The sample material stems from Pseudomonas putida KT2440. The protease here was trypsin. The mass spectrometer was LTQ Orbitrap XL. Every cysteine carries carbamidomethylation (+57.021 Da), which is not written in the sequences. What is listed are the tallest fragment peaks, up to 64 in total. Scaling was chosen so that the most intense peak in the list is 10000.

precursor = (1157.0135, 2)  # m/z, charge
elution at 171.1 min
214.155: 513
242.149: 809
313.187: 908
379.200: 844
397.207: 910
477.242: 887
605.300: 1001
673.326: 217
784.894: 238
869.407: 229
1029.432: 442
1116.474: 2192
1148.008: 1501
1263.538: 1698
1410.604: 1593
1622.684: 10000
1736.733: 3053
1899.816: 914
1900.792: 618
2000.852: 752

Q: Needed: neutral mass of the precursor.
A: Mass (neutral) 2312.012 Da, computed as (m/z − 1.00728) × 2.

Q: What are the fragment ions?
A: 477.242 is y5; 605.300 is y7 +GA; 869.407 is y9 +TY; 1029.432 is y10 +C; 1116.474 is y11 +S; 1263.538 is y12 +F; 1410.604 is y13 +F; 1622.684 is y15 +PD; 1736.733 is y16 +N; 1899.816 is y17 +Y; 2000.852 is y18 +T; 242.149 is b2 +QL; 313.187 is b3 +A; 397.207 is b4-NH3; 673.326 is b6-H2O; 214.155 is a2; 1148.008 is precursor-H2O++

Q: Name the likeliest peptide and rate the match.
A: QLATYNPDFFSCTYGAGGSTR (high, 99%)